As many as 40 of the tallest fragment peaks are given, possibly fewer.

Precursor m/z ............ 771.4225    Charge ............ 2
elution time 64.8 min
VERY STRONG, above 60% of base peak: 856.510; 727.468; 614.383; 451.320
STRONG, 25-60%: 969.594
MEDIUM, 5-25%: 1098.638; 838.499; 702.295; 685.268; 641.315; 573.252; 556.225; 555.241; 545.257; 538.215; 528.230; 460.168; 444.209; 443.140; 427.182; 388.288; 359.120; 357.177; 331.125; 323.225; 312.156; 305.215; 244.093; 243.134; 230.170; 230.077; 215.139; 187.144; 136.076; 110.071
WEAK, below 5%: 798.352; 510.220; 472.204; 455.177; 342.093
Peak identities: y1+ at 451.320; y2+ at 614.383; y3+ at 727.468; y4+ at 856.510; y5+ at 969.594; y6+ at 1098.638; b2+ at 215.139; b4+ at 444.209; b5+ at 573.252; y4-H2O+ at 838.499; b3-H2O+ at 312.156; b4-NH3+ at 427.182; b5-H2O+ at 555.241; b5-NH3+ at 556.225; b7-NH3+ at 798.352; a2+ at 187.144; a5+ at 545.257; internal-DN at 230.077; internal-EL at 243.134; internal-NE at 244.093; internal-TDN at 331.125; internal-NEL at 357.177; internal-DNE at 359.120; internal-TDNE at 460.168; internal-DNEL at 472.204; Y immonium at 136.076; intact tag at 305.215
Plausible peptides: {"ITDNELELYK(tmtpro)": "99%"}
Formula: C63[13C]7H113N13[15N]2O23 | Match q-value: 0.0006 | Residues the ladder does not order: I1-T2, D3-N4

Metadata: This sample is of Rattus norvegicus origin. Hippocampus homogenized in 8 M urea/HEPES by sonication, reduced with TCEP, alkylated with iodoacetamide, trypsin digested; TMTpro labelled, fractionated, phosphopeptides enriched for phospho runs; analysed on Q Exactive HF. Conditions of this sample: material: hippocampus; time: young adult (8 weeks old at start); tmt mix: ethanol gavage and water gavage rats; fraction: 12. For digestion, trypsin was used. Spectra from Q Exactive HF.